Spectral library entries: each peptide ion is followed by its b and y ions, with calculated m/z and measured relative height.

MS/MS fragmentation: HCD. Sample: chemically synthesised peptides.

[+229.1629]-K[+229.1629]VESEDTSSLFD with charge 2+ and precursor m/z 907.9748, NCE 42
moz 134.045 | intensity 0.01 | annotation y1; moz 281.113 | intensity 0.11 | annotation y2; moz 573.824 | intensity 1.00 | annotation b6^2; moz 587.428 | intensity 0.19 | annotation b1; moz 624.348 | intensity 0.20 | annotation b7^2; moz 667.864 | intensity 0.12 | annotation b8^2; moz 686.497 | intensity 0.05 | annotation b2; moz 711.380 | intensity 0.03 | annotation b9^2; moz 815.539 | intensity 0.07 | annotation b3; moz 902.571 | intensity 0.02 | annotation b4
moz 1031.614 | intensity 0.03 | annotation b5; moz 1146.641 | intensity 0.10 | annotation b6

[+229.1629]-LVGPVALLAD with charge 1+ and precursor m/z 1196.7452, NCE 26
moz 343.254 | intensity 0.13 | annotation b1; moz 442.323 | intensity 0.36 | annotation b2; moz 499.344 | intensity 0.13 | annotation b3; moz 596.397 | intensity 0.02 | annotation b4; moz 695.465 | intensity 0.34 | annotation b5; moz 698.408 | intensity 0.06 | annotation y7; moz 755.430 | intensity 0.10 | annotation y8; moz 766.502 | intensity 0.54 | annotation b6; moz 854.498 | intensity 0.08 | annotation y9; moz 879.586 | intensity 0.83 | annotation b7
moz 992.671 | intensity 1.00 | annotation b8; moz 1063.708 | intensity 0.79 | annotation b9

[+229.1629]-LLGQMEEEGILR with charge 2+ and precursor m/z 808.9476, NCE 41
moz 175.119 | intensity 0.91 | annotation y1; moz 288.203 | intensity 0.13 | annotation y2; moz 343.254 | intensity 1.00 | annotation b1; moz 401.287 | intensity 0.05 | annotation y3; moz 456.338 | intensity 0.38 | annotation b2; moz 458.309 | intensity 0.68 | annotation y4; moz 513.360 | intensity 0.25 | annotation b3; moz 587.351 | intensity 0.38 | annotation y5; moz 641.418 | intensity 0.62 | annotation b4; moz 716.394 | intensity 0.27 | annotation y6
moz 772.459 | intensity 0.29 | annotation b5; moz 845.436 | intensity 0.11 | annotation y7; moz 901.501 | intensity 0.32 | annotation b6; moz 976.477 | intensity 0.16 | annotation y8; moz 1030.544 | intensity 0.22 | annotation b7; moz 1104.535 | intensity 0.05 | annotation y9; moz 1159.587 | intensity 0.18 | annotation b8; moz 1161.557 | intensity 0.42 | annotation y10; moz 1216.608 | intensity 0.34 | annotation b9; moz 1274.641 | intensity 0.42 | annotation y11
moz 1329.692 | intensity 0.05 | annotation b10

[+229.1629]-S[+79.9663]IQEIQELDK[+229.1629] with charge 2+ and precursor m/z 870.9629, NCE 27
moz 376.276 | intensity 1.00 | annotation y1; moz 397.169 | intensity 0.30 | annotation b1; moz 491.303 | intensity 0.17 | annotation y2; moz 510.253 | intensity 0.04 | annotation b2; moz 604.387 | intensity 0.17 | annotation y3; moz 638.311 | intensity 0.14 | annotation b3; moz 733.429 | intensity 0.12 | annotation y4; moz 767.354 | intensity 0.19 | annotation b4; moz 861.488 | intensity 0.27 | annotation y5; moz 880.438 | intensity 0.17 | annotation b5
moz 974.572 | intensity 0.14 | annotation y6; moz 1008.496 | intensity 0.05 | annotation b6; moz 1103.615 | intensity 0.08 | annotation y7; moz 1137.539 | intensity 0.05 | annotation b7; moz 1231.673 | intensity 0.08 | annotation y8; moz 1344.757 | intensity 0.08 | annotation y9; moz 1365.650 | intensity 0.12 | annotation b9

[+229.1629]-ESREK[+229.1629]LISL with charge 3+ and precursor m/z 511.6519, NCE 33
moz 132.102 | intensity 0.18 | annotation y1; moz 219.134 | intensity 0.58 | annotation y2; moz 301.677 | intensity 0.17 | annotation b3^2; moz 332.218 | intensity 0.06 | annotation y3; moz 359.213 | intensity 0.58 | annotation b1; moz 366.198 | intensity 0.11 | annotation b4^2; moz 446.245 | intensity 0.03 | annotation b2; moz 544.355 | intensity 0.04 | annotation y7^2; moz 587.871 | intensity 1.00 | annotation y8^2; moz 601.369 | intensity 0.08 | annotation b6^2
moz 657.911 | intensity 0.07 | annotation b7^2; moz 701.427 | intensity 0.03 | annotation b8^2; moz 802.560 | intensity 0.04 | annotation y5; moz 931.603 | intensity 0.06 | annotation y6

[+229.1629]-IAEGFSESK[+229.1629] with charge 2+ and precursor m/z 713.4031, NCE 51
moz 343.254 | intensity 1.00 | annotation b1; moz 376.276 | intensity 0.19 | annotation y1; moz 414.291 | intensity 0.49 | annotation b2; moz 463.308 | intensity 0.20 | annotation y2; moz 543.334 | intensity 0.34 | annotation b3; moz 592.350 | intensity 0.04 | annotation y3; moz 600.355 | intensity 0.24 | annotation b4; moz 679.382 | intensity 0.05 | annotation y4; moz 747.424 | intensity 0.05 | annotation b5; moz 834.456 | intensity 0.02 | annotation b6
moz 883.472 | intensity 0.01 | annotation y6

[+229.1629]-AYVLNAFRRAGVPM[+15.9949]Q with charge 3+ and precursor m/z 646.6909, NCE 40
moz 147.076 | intensity 0.78 | annotation y1; moz 294.112 | intensity 0.18 | annotation y2; moz 301.207 | intensity 0.33 | annotation b1; moz 391.165 | intensity 0.24 | annotation y3; moz 464.271 | intensity 0.65 | annotation b2; moz 563.339 | intensity 1.00 | annotation b3; moz 582.840 | intensity 0.18 | annotation b8^2; moz 660.891 | intensity 0.06 | annotation b9^2; moz 676.423 | intensity 0.41 | annotation b4; moz 696.409 | intensity 0.06 | annotation b10^2
moz 724.920 | intensity 0.10 | annotation b11^2; moz 774.454 | intensity 0.06 | annotation b12^2; moz 790.466 | intensity 0.22 | annotation b5; moz 861.503 | intensity 0.18 | annotation b6; moz 1008.572 | intensity 0.06 | annotation b7

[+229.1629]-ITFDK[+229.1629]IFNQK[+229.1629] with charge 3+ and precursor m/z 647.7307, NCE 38
moz 343.254 | intensity 0.44 | annotation b1; moz 376.276 | intensity 0.33 | annotation y1; moz 444.302 | intensity 0.17 | annotation b2; moz 504.334 | intensity 0.17 | annotation y2; moz 532.331 | intensity 0.28 | annotation b5^2; moz 588.873 | intensity 0.17 | annotation b6^2; moz 591.370 | intensity 0.06 | annotation b3; moz 618.397 | intensity 1.00 | annotation y6^2; moz 662.407 | intensity 0.11 | annotation b7^2; moz 706.397 | intensity 0.56 | annotation b4
moz 719.429 | intensity 0.06 | annotation b8^2; moz 749.445 | intensity 0.11 | annotation y8^2; moz 765.446 | intensity 0.33 | annotation y4; moz 799.969 | intensity 0.28 | annotation y9^2; moz 878.530 | intensity 0.17 | annotation y5

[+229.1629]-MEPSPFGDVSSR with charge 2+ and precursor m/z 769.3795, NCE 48
moz 175.119 | intensity 0.65 | annotation y1; moz 262.151 | intensity 0.19 | annotation y2; moz 349.183 | intensity 0.14 | annotation y3; moz 361.211 | intensity 0.92 | annotation b1; moz 448.251 | intensity 1.00 | annotation y4; moz 490.253 | intensity 0.77 | annotation b2; moz 563.278 | intensity 0.05 | annotation y5; moz 587.306 | intensity 0.13 | annotation b3; moz 620.300 | intensity 0.08 | annotation y6; moz 674.338 | intensity 0.39 | annotation b4
moz 767.368 | intensity 0.05 | annotation y7; moz 864.421 | intensity 0.12 | annotation y8; moz 918.459 | intensity 0.02 | annotation b6; moz 951.453 | intensity 0.03 | annotation y9; moz 1048.506 | intensity 0.15 | annotation y10; moz 1090.508 | intensity 0.07 | annotation b8; moz 1177.548 | intensity 0.02 | annotation y11

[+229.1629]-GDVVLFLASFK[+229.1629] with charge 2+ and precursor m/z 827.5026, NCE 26
moz 376.276 | intensity 0.97 | annotation y1; moz 402.219 | intensity 0.76 | annotation b2; moz 501.287 | intensity 0.34 | annotation b3; moz 523.344 | intensity 0.35 | annotation y2; moz 600.355 | intensity 1.00 | annotation b4; moz 610.376 | intensity 0.60 | annotation y3; moz 681.413 | intensity 0.77 | annotation y4; moz 684.410 | intensity 0.38 | annotation y10^2; moz 713.440 | intensity 0.93 | annotation b5; moz 794.497 | intensity 0.48 | annotation y5
moz 860.508 | intensity 0.45 | annotation b6; moz 941.566 | intensity 0.57 | annotation y6; moz 973.592 | intensity 0.67 | annotation b7; moz 1044.629 | intensity 0.39 | annotation b8; moz 1054.650 | intensity 0.46 | annotation y7

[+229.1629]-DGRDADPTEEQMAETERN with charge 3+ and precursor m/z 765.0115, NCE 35
moz 279.664 | intensity 0.02 | annotation b3^2; moz 289.162 | intensity 0.03 | annotation y2; moz 337.177 | intensity 0.10 | annotation b4^2; moz 345.197 | intensity 0.04 | annotation b1; moz 372.696 | intensity 0.02 | annotation b5^2; moz 418.204 | intensity 0.01 | annotation y3; moz 430.209 | intensity 1.00 | annotation b6^2; moz 519.252 | intensity 0.03 | annotation y4; moz 593.781 | intensity 0.04 | annotation b9^2; moz 648.295 | intensity 0.02 | annotation y5
moz 658.302 | intensity 0.04 | annotation b10^2; moz 719.332 | intensity 0.04 | annotation y6; moz 722.331 | intensity 0.07 | annotation b11^2; moz 787.851 | intensity 0.02 | annotation b12^2; moz 823.370 | intensity 0.02 | annotation b13^2; moz 850.372 | intensity 0.03 | annotation y7; moz 859.411 | intensity 0.04 | annotation b6; moz 887.891 | intensity 0.02 | annotation b14^2; moz 974.919 | intensity 0.01 | annotation y17^2; moz 978.431 | intensity 0.02 | annotation y8
moz 1002.936 | intensity 0.01 | annotation b16^2; moz 1107.474 | intensity 0.02 | annotation y9; moz 1434.617 | intensity 0.11 | annotation y12